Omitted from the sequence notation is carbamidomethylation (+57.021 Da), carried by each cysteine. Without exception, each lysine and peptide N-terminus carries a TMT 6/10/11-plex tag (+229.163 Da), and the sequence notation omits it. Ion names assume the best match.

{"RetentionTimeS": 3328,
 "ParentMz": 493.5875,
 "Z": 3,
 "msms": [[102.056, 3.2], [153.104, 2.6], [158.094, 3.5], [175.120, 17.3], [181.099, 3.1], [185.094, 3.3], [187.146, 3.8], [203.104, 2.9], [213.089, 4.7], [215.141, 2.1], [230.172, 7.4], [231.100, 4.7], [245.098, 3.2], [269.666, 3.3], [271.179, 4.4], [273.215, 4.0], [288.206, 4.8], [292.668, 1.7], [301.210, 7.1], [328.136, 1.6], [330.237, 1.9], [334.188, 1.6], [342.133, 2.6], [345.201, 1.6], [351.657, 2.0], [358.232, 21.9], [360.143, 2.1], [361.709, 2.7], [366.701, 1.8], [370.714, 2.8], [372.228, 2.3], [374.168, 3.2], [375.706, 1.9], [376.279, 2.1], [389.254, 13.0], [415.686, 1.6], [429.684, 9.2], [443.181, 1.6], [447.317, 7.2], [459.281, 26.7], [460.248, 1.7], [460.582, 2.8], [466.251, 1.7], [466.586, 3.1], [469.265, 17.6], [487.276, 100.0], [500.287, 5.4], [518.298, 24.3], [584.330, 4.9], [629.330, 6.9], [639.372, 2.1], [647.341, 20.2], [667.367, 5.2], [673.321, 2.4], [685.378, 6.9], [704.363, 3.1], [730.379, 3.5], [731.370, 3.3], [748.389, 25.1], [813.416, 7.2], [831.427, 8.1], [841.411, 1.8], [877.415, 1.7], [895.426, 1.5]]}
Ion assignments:
175.120,y1
288.206,y2
389.254,y3
518.298,y4
647.341,y5
748.389,y6
895.426,y7
301.210,b1
358.232,b2
487.276,b3
584.330,b4
731.370,b5
158.094,y1-NH3
271.179,y2-NH3
372.228,y3-NH3
500.287,y4-H2O
629.330,y5-H2O
730.379,y6-H2O
831.427,y7-CH4SO
877.415,y7-H2O
469.265,b3-H2O
667.367,b5-CH4SO
273.215,a1
330.237,a2
459.281,a3
187.146,internal TI-CO
203.104,internal TE-CO
213.089,internal TE-H2O
215.141,internal TI
231.100,internal TE
245.098,internal PM[+15.9949]
342.133,internal TEE-H2O
360.143,internal TEE
102.056,immonium E
230.172,cleaved tag
Match: AGEPM[+15.9949]TEETIR
Assignment confidence: 0.99
PTMs: oxidation on M5
Formula: C58[13C]4H104N15[15N]O23S
Theoretical neutral mass: 1477.7285 Da
Precursor mass error: +8.2 ppm
Share of listed intensity explained: 81%
Cleavages seen: 10 of 10
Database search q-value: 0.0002
Measured neutral mass: 1477.741 Da
Order not shown by the fragments: none

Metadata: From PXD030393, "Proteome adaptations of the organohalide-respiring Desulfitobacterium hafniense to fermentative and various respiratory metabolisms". The analysed material came from Desulfitobacterium hafniense DCB-2. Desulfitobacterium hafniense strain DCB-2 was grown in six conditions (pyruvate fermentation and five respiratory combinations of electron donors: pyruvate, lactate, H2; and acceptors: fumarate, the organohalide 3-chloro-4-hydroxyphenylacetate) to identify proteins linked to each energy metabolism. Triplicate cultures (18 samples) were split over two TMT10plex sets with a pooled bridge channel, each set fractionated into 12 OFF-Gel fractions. Experimental condition: strain: DCB-2; material: cells; extract: OFF-Gel peptide fraction; fraction: 01. Digested with trypsin. Measured on Orbitrap Fusion Lumos (HCD).